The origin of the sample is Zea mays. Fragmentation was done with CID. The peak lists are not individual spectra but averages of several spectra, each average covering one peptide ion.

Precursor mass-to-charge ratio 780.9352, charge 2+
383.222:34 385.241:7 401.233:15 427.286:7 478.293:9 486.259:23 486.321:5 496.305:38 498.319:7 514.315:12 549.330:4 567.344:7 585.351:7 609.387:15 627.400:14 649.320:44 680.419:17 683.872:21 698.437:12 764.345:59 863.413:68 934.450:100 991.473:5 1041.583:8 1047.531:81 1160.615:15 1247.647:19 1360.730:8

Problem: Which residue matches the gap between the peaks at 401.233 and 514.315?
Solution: gap=113.082; residue=leucine or isoleucine (L/I); residue mass=113.084

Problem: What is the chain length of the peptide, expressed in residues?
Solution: A total of 14 residues.

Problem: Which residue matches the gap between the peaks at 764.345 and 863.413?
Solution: The gap comes to 99.068. The residue that fits is valine (V), residue mass 99.068.

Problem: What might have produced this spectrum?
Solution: TVLSILAVDYPVDR (prob. 99%)

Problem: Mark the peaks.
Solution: [(486.259, "y4"), (649.320, "y5 +Y"), (764.345, "y6 +D"), (863.413, "y7 +V"), (934.450, "y8 +A"), (1047.531, "y9 +L"), (1160.615, "y10 +I"), (1247.647, "y11 +S"), (1360.730, "y12 +L"), (401.233, "b4"), (514.315, "b5 +I"), (627.400, "b6 +L"), (698.437, "b7 +A"), (383.222, "b4-H2O"), (496.305, "b5-H2O"), (609.387, "b6-H2O"), (680.419, "b7-H2O"), (486.321, "a5"), (385.241, "int SILA"), (427.286, "int LSIL")]